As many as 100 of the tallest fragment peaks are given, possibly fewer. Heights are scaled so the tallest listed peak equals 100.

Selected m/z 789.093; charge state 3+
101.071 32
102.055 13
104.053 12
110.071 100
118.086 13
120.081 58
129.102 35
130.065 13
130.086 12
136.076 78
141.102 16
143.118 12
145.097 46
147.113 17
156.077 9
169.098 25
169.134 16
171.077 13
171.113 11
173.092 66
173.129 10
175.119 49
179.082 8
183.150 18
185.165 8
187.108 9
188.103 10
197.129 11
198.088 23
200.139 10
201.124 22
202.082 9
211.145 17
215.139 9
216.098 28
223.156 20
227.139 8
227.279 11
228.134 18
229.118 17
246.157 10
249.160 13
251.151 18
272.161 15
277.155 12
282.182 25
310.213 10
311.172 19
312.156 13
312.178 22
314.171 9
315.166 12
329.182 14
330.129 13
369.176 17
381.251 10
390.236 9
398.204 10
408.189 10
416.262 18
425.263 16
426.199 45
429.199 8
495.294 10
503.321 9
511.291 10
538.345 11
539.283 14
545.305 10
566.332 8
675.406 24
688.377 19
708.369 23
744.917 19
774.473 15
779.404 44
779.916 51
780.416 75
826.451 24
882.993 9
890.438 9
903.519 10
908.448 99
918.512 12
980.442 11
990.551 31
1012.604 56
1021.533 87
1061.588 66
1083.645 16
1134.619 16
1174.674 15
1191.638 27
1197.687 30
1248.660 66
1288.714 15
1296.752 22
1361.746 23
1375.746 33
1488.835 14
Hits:
1. TAVEEALYLSNIASEVHLIHR [0.99]
Explained intensity: 33%
Backbone bonds with an ion: 18 of 20
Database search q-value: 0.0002
Specificity: one end was not made by the enzyme
Fragment assignments: y1 = 175.119, y2 = 312.178, y3 = 425.263, y4 = 538.345, y5 = 675.406, y6 = 774.473, y7 = 903.519, y8 = 990.551, y9 = 1061.588, y10 = 1174.674, y11 = 1288.714, y12 = 1375.746, y12(2+) = 688.377, y13 = 1488.835, y13(2+) = 744.917, y14(2+) = 826.451, y15(2+) = 882.993, y16(2+) = 918.512, b2 = 173.092, b3 = 272.161, a2 = 145.097, internal EAL = 314.171, internal LSN = 315.166, internal EEA = 330.129, internal AVEE = 429.199, immonium E = 102.055, immonium H = 110.071, immonium Y = 136.076

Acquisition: Proteins were cut into peptides with trypsin. Fragmentation by HCD.